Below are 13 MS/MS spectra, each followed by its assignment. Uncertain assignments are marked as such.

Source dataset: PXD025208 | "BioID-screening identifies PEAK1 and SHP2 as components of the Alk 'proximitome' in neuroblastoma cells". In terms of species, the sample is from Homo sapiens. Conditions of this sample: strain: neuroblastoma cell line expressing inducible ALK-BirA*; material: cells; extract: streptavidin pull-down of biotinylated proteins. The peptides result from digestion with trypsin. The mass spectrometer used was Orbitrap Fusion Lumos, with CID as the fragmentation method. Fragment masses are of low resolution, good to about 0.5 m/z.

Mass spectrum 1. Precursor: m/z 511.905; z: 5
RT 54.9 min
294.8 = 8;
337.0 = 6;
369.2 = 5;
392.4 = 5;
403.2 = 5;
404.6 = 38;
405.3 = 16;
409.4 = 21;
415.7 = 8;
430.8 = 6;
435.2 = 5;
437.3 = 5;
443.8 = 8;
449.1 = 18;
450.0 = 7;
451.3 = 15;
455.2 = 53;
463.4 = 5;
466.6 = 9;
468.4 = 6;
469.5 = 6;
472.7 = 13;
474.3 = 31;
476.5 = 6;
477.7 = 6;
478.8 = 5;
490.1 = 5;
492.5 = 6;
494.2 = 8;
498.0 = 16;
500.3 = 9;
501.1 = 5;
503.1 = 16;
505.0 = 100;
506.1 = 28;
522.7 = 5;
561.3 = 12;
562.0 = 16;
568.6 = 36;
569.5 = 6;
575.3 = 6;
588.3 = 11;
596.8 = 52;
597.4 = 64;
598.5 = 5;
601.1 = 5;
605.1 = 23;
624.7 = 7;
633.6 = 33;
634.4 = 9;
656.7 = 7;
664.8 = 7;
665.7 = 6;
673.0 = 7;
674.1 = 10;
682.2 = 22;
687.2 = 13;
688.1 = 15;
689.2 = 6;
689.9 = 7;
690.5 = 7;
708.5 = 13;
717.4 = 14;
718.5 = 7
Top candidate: [TMTpro]-K[TMTpro]APDDGPGSLGHLLHK[TMTpro] selected as M+1
P(correct): 99%
Fragment assignments:
| m/z | ion |
|---|---|
| 451.3 | y1 |
| 455.2 | y10(3+) |
| 474.3 | y11(3+) |
| 505.0 | y6(2+) |
| 568.6 | b5(2+) |
| 588.3 | y2 |
| 596.8 | b6(2+) |
| 605.1 | y8(2+) |
| 633.6 | y9(2+) |
| 674.1 | b8(2+) |
| 682.2 | y10(2+) |
| 708.5 | b9-18(2+) |
| 717.4 | b9(2+) |

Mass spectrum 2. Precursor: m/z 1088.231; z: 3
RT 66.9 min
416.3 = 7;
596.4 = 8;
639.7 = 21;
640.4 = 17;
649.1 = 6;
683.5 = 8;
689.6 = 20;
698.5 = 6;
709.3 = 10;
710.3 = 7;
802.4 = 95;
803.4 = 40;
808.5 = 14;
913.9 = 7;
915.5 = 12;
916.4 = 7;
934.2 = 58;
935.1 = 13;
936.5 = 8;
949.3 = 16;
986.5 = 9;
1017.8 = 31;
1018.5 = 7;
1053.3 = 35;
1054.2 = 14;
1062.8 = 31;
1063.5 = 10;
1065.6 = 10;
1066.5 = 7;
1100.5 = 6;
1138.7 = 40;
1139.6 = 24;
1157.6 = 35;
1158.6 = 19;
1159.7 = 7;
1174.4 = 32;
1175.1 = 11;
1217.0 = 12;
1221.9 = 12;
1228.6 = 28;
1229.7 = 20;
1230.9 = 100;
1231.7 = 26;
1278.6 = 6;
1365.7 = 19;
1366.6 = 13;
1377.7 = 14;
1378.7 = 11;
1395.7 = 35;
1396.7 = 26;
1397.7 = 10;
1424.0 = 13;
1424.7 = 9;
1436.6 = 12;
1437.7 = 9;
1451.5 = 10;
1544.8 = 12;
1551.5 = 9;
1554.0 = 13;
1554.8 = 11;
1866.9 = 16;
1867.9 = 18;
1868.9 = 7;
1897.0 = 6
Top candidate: [TMTpro]-GPHLVQSDGTVPFWAHAGNAIPSSDQIR selected as M+1
P(correct): 99%
Fragment assignments:
| m/z | ion |
|---|---|
| 416.3 | y3 |
| 596.4 | b3 |
| 649.1 | b10(2+) |
| 683.5 | y13(2+) |
| 698.5 | b11(2+) |
| 709.3 | b4 |
| 802.4 | y7 |
| 803.4 | y7+i |
| 808.5 | b5 |
| 913.9 | b14(2+) |
| 915.5 | y8 |
| 916.4 | y8+i |
| 934.2 | y17(2+) |
| 936.5 | b6 |
| 949.3 | b15(2+) |
| 986.5 | y9 |
| 1017.8 | b16(2+) |
| 1053.3 | b17(2+) |
| 1062.8 | y20(2+) |
| 1100.5 | y10 |
| 1138.7 | b19(2+) or b8 |
| 1157.6 | y11 |
| 1158.6 | y11+i |
| 1174.4 | b20(2+) |
| 1228.6 | y12 |
| 1229.7 | y12+i |
| 1230.9 | b21(2+) |
| 1278.6 | b10-18 |
| 1365.7 | y13 |
| 1366.6 | y13+i |
| 1377.7 | b11-18 |
| 1395.7 | b11 |
| 1396.7 | b11+i |
| 1424.0 | b25(2+) |
| 1436.6 | y14 |
| 1437.7 | y14+i |
| 1866.9 | y17 |
| 1867.9 | y17+i |
| 1897.0 | b15 |

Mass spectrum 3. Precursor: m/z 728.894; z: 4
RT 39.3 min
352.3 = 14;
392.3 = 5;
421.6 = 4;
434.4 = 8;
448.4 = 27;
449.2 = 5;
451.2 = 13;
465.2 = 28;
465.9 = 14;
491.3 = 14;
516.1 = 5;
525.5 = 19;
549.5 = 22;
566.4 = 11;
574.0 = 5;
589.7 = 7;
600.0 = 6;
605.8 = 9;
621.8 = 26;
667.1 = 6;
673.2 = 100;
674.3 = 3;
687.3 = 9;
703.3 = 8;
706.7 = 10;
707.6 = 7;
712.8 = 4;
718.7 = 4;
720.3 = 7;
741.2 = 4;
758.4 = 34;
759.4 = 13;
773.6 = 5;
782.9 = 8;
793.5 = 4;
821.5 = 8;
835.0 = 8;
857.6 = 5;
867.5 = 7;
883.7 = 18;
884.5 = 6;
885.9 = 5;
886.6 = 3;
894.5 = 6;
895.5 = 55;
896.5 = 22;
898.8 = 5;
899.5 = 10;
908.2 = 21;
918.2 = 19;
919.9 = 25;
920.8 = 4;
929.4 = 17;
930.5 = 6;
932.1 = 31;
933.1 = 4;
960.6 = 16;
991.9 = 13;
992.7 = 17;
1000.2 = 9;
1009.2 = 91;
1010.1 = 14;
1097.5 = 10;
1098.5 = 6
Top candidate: [TMTpro]-SVPVAHPGPPPASSQTPAPEHDK[TMTpro] selected as M+1
P(correct): 99%
Fragment assignments:
| m/z | ion |
|---|---|
| 352.3 | y3(2+) |
| 392.3 | b1 |
| 448.4 | b6(2+) |
| 451.2 | y1 |
| 465.2 | y5(2+) |
| 491.3 | b2 |
| 525.5 | b8(2+) |
| 549.5 | y7(2+) |
| 566.4 | y2 |
| 673.2 | y17(3+) |
| 687.3 | b4 |
| 703.3 | y3 |
| 706.7 | b12(2+) |
| 758.4 | b5 |
| 759.4 | b5+i |
| 793.5 | b14(2+) |
| 857.6 | b15(2+) |
| 867.5 | a6 |
| 883.7 | y14(2+) |
| 895.5 | b6 |
| 896.5 | b6+i |
| 899.5 | b16-17(2+) or b16-18(2+) |
| 908.2 | b16(2+) |
| 929.4 | y5 |
| 930.5 | y5+i |
| 932.1 | y15(2+) |
| 960.6 | y16(2+) |
| 991.9 | b18(2+) |
| 1000.2 | y17-18(2+) |
| 1009.2 | y17(2+) |
| 1097.5 | y7 |
| 1098.5 | y7+i |

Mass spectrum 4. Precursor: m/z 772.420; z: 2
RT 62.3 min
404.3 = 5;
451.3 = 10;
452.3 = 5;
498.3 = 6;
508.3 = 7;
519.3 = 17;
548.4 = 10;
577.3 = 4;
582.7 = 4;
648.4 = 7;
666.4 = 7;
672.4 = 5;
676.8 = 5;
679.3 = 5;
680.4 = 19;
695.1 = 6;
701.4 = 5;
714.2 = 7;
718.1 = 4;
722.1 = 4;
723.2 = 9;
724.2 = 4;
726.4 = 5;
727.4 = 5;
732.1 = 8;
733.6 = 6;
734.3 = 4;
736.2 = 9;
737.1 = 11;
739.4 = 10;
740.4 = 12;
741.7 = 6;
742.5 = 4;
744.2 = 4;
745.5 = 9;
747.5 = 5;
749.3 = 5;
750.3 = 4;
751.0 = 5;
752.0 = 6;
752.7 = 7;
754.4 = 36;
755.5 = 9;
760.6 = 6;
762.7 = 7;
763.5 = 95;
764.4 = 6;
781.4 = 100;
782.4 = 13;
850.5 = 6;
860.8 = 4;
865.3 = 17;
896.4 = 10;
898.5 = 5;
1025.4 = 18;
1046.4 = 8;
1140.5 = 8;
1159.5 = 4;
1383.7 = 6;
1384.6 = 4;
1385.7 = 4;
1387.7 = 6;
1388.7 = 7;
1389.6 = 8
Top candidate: [TMTpro]-VDEN[Deamidated]GPELLPR
P(correct): 99%
Fragment assignments:
| m/z | ion |
|---|---|
| 404.3 | b1 |
| 498.3 | y4 |
| 519.3 | b2 |
| 648.4 | b3 |
| 763.5 | prec-18(2+) |
| 781.4 | y7 |
| 782.4 | y7+i |
| 896.4 | y8 |
| 1025.4 | y9 |
| 1046.4 | b7 |
| 1140.5 | y10 |
| 1159.5 | b8 |

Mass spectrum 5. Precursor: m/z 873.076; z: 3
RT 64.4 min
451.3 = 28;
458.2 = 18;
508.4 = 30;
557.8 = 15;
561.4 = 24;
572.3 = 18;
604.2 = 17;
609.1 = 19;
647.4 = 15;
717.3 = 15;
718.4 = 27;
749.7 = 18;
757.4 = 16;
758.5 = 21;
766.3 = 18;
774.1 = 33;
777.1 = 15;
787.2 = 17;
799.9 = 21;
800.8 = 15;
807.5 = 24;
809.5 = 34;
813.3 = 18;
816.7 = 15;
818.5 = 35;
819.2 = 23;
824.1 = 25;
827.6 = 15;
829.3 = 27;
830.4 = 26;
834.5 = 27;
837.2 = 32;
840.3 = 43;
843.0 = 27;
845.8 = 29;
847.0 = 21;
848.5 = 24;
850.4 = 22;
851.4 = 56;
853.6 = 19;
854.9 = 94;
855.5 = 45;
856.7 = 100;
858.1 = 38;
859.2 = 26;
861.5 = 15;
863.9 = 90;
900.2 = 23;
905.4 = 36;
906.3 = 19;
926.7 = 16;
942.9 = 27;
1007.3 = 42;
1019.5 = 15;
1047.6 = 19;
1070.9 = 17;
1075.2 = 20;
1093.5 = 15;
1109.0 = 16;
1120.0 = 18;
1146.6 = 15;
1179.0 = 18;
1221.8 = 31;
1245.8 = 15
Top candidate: [TMTpro]-ANAPEM[Oxidation]LSDGEYISDVEEGNR selected as M+1
P(correct): 85%
Fragment assignments:
| m/z | ion |
|---|---|
| 458.2 | y4-17 |
| 561.4 | b3 |
| 604.2 | y5 |
| 718.4 | b11(2+) |
| 787.2 | b5 |
| 799.9 | b12(2+) |
| 818.5 | y7 |
| 856.7 | b13(2+) |
| 900.2 | b14(2+) |
| 905.4 | y8 |
| 906.3 | y8+i |
| 1007.3 | b16(2+) |
| 1047.6 | b7 |
| 1221.8 | b20(2+) |

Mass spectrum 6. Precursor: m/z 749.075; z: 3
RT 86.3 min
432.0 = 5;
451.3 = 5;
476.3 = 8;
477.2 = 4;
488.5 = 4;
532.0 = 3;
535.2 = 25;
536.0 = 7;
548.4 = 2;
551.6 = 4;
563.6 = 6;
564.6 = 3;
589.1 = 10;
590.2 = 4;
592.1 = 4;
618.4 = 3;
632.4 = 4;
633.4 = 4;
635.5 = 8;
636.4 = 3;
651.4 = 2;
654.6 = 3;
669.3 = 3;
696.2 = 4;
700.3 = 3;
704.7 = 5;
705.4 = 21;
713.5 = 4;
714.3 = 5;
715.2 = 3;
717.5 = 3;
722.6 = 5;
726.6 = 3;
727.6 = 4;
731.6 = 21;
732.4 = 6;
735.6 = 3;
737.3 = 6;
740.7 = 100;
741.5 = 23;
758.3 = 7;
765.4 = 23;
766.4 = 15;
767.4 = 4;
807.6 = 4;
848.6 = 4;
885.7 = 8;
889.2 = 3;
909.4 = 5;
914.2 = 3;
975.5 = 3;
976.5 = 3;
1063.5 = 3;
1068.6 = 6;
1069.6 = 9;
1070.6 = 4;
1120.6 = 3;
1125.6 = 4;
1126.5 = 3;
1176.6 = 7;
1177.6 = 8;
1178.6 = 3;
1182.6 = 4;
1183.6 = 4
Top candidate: [TMTpro]-AQGGFPLSGGPPLEGVGPFR selected as M+1
P(correct): 80%
Competing matches: [TMTpro]-AQ[Deamidated]GGFPLSGGPPLEGVGPFR [10%]
Fragment assignments for the leading candidate:
| m/z | ion |
|---|---|
| 476.3 | y4 |
| 535.2 | y10(2+) |
| 589.1 | b10(2+) |
| 618.4 | b4 |
| 632.4 | y6 |
| 731.6 | y15-18(2+) |
| 740.7 | y15(2+) |
| 765.4 | b5 |
| 766.4 | b5+i |
| 975.5 | b7 |
| 1068.6 | y10 |
| 1125.6 | y11 |
| 1126.5 | y11+i |
| 1176.6 | b10 |
| 1182.6 | y12 |

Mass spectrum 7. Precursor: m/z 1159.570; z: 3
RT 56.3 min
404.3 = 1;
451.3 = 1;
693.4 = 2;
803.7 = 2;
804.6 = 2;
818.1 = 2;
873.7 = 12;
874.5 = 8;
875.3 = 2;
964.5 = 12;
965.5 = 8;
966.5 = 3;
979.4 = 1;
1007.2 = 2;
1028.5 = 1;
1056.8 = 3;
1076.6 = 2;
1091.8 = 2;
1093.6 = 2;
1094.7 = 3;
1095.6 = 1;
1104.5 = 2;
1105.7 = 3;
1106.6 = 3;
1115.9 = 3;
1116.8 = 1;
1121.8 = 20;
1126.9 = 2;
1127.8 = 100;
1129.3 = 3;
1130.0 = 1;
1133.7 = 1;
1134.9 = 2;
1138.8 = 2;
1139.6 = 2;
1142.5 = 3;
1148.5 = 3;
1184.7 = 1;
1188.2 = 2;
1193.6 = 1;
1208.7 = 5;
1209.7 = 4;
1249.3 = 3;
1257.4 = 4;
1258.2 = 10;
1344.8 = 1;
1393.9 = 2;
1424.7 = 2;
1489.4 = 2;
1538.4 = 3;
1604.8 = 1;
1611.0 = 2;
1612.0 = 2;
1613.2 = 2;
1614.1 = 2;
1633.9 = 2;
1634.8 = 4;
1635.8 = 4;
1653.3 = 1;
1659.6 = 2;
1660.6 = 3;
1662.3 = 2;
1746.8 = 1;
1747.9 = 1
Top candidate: [TMTpro]-VTSTPQADSEREAS[Phospho]PLGSSVEPGTEEK[TMTpro]
P(correct): 80%
Fragment assignments:
| m/z | ion |
|---|---|
| 873.7 | b14-98(2+) |
| 964.5 | y6 |
| 965.5 | y6+i |
| 1104.5 | b8 |
| 1633.9 | y13 |

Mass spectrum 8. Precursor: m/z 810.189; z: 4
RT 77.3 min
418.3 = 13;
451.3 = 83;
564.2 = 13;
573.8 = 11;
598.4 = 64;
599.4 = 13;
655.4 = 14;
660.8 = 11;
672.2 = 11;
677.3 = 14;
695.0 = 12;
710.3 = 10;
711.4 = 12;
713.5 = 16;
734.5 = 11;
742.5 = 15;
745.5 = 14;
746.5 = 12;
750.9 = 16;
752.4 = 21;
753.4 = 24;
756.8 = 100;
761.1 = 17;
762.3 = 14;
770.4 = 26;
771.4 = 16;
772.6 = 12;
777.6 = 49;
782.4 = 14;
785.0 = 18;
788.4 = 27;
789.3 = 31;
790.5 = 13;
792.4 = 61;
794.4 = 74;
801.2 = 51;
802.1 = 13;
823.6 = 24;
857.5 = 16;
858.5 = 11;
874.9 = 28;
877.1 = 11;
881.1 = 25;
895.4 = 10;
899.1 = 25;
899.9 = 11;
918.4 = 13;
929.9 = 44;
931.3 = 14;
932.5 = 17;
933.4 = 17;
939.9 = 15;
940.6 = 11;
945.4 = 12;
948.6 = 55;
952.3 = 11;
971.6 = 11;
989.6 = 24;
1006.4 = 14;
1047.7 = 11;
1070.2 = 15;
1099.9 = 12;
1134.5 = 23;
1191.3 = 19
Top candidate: [TMTpro]-ATQDSDTVK[TMTpro]LEVDQELSN[Deamidated]GFK[TMTpro]
P(correct): 98%
Fragment assignments:
| m/z | ion |
|---|---|
| 451.3 | y1 |
| 598.4 | y2 |
| 599.4 | y2+i |
| 655.4 | y3 |
| 752.4 | y4-18 |
| 753.4 | y4-17 |
| 770.4 | y4 |
| 771.4 | y4+i |
| 857.5 | y5 |
| 858.5 | y5+i |
| 899.1 | b11(2+) |
| 948.6 | b12(2+) |
| 1006.4 | b13(2+) or b7-17 |
| 1070.2 | b14(2+) |
| 1134.5 | b15(2+) |
| 1191.3 | b16(2+) |

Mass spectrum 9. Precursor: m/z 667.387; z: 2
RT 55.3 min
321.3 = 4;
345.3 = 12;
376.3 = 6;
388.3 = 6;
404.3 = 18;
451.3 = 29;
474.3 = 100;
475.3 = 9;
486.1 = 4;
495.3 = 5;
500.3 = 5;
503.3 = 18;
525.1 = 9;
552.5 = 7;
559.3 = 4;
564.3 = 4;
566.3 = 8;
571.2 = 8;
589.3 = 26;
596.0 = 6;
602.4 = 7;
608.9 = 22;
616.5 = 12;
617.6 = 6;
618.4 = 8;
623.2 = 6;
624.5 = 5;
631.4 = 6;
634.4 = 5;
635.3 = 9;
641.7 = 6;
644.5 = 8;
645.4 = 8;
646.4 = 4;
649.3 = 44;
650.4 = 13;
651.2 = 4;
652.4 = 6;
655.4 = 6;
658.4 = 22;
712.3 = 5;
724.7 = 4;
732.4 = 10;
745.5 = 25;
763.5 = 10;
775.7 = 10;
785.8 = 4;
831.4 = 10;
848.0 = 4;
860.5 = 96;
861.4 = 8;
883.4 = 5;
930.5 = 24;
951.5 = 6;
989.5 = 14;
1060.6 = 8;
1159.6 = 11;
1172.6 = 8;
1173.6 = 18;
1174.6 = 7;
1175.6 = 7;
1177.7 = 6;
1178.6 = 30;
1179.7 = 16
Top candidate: [TMTpro]-VVLEN[Deamidated]EAVR
P(correct): 99%
Fragment assignments:
| m/z | ion |
|---|---|
| 345.3 | y3 |
| 376.3 | a1 |
| 404.3 | b1 |
| 474.3 | y4 |
| 503.3 | b2 |
| 571.2 | y5-18 |
| 589.3 | y5 |
| 616.5 | b3 |
| 617.6 | b3+i |
| 658.4 | prec-18(2+) |
| 745.5 | b4 |
| 831.4 | y7 |
| 860.5 | b5 |
| 861.4 | b5+i |
| 930.5 | y8 |
| 989.5 | b6 |
| 1060.6 | b7 |
| 1159.6 | b8 |

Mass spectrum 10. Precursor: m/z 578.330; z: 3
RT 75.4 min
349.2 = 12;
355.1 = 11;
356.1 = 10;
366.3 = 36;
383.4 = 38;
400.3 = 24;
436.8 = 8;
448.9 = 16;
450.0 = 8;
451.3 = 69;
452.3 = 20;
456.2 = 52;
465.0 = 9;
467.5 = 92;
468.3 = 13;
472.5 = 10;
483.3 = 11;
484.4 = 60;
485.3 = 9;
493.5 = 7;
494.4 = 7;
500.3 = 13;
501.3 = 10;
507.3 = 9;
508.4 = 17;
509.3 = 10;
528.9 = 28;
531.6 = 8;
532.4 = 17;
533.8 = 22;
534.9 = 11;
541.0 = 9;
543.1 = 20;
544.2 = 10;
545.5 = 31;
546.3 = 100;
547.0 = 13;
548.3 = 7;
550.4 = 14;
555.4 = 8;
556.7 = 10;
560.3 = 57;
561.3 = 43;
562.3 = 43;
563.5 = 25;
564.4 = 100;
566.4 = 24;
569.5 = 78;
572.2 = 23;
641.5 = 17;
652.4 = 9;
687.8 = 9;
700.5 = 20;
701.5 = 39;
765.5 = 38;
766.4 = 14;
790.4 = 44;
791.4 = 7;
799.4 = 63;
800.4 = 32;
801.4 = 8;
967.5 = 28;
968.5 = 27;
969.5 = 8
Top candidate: [TMTpro]-FSIM[Oxidation]PAWQK[TMTpro] selected as M+1
P(correct): 98%
Fragment assignments:
| m/z | ion |
|---|---|
| 383.4 | y3(2+) |
| 400.3 | b4(2+) |
| 448.9 | b5(2+) |
| 451.3 | y1 |
| 467.5 | y5(2+) |
| 484.4 | b6(2+) |
| 541.0 | y6(2+) |
| 572.2 | prec-18(3+) |
| 652.4 | b3 |
| 765.5 | y3 |
| 766.4 | y3+i |
| 799.4 | b4 |
| 800.4 | b4+i |
| 967.5 | b6 |

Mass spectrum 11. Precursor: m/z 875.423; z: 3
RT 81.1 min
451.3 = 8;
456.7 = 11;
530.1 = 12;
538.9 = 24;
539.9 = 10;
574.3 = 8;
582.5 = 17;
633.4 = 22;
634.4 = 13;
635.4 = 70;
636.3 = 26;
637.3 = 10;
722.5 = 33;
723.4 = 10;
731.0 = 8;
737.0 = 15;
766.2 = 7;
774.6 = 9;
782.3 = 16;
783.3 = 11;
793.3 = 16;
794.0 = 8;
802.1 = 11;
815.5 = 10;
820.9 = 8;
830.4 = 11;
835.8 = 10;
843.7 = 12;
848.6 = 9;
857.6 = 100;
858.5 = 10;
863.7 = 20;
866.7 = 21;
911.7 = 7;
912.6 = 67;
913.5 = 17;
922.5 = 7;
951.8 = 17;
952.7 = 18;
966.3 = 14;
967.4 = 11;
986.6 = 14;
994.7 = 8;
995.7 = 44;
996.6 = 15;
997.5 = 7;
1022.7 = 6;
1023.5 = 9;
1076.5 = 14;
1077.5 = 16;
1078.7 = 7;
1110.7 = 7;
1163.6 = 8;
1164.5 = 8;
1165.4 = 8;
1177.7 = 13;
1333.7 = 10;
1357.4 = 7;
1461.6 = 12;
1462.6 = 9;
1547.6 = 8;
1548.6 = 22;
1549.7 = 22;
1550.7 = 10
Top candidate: [TMTpro]-GSLAC[Methylthio]PSPTC[Methylthio]FSPQESPSK[TMTpro] selected as M+1
P(correct): 99%
Fragment assignments:
| m/z | ion |
|---|---|
| 451.3 | y1 |
| 538.9 | y7(2+) |
| 633.4 | b4 |
| 635.4 | y3 |
| 636.3 | y3+i |
| 722.5 | y4 |
| 723.4 | y4+i |
| 731.0 | b11(2+) |
| 774.6 | b12(2+) |
| 782.3 | b5 |
| 912.6 | y14-18(2+) |
| 966.3 | b7 |
| 967.4 | b7+i |
| 995.7 | y15(2+) |
| 1022.7 | y16-18(2+) |
| 1076.5 | y7 |
| 1163.6 | y8 |
| 1164.5 | b9 |
| 1547.6 | b12 |

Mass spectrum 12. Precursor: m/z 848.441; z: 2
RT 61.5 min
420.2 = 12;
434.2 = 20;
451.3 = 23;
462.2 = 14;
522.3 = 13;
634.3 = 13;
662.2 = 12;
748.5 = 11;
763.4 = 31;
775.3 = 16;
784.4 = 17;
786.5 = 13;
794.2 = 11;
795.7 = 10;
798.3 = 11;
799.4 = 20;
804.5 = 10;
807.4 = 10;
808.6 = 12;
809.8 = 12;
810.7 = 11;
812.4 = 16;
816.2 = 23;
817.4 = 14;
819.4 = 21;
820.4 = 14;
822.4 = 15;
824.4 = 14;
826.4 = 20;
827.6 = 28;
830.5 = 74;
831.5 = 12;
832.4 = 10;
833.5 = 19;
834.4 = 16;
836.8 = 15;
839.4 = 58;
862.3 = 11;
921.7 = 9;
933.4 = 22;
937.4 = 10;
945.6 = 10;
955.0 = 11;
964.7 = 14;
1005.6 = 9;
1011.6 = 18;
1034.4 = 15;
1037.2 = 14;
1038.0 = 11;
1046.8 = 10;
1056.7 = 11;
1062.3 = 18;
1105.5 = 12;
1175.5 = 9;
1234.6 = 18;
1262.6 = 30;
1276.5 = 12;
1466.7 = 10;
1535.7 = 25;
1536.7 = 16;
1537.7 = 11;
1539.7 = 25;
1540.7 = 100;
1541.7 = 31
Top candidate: [TMTpro]-Q[Deamidated]SLEASLAETEGR
P(correct): 99%
Fragment assignments:
| m/z | ion |
|---|---|
| 434.2 | b1 |
| 462.2 | y4 |
| 634.3 | b3 |
| 662.2 | y6 |
| 763.4 | b4 |
| 775.3 | y7 |
| 817.4 | b5-17 |
| 834.4 | b5 |
| 839.4 | prec-18(2+) |
| 862.3 | y8 |
| 933.4 | y9 |
| 1034.4 | b7 |
| 1105.5 | b8 |
| 1175.5 | y11 |
| 1234.6 | b9 |
| 1262.6 | y12 |

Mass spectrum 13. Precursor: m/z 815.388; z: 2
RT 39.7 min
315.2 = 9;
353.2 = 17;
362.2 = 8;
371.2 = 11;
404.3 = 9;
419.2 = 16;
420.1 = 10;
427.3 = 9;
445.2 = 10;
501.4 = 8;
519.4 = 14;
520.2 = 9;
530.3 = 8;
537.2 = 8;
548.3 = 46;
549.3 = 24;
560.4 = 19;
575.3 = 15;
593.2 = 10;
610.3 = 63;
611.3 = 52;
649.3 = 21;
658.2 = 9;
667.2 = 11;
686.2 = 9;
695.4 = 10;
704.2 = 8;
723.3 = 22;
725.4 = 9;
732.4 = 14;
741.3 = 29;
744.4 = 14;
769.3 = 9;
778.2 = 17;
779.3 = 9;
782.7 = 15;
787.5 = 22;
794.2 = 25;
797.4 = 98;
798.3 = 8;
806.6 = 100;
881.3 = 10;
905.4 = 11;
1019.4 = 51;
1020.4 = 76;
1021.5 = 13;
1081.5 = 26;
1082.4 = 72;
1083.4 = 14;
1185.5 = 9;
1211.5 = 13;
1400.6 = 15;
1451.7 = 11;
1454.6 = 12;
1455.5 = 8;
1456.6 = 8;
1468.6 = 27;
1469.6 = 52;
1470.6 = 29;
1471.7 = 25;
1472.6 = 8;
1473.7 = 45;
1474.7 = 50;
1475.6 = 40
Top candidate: [TMTpro]-NEPQMDSNYAR selected as M+1
P(correct): 90%
Competing matches: [TMTpro]-NEPQ[Deamidated]MDSNYAR [5%]
Fragment assignments for the leading candidate:
| m/z | ion |
|---|---|
| 419.2 | b1 |
| 530.3 | b2-18 |
| 548.3 | b2 |
| 593.2 | y5-17 |
| 610.3 | y5 |
| 725.4 | y6 |
| 1019.4 | b6 |
| 1081.5 | y9 |
| 1454.6 | b10 |
| 1455.5 | b10+i |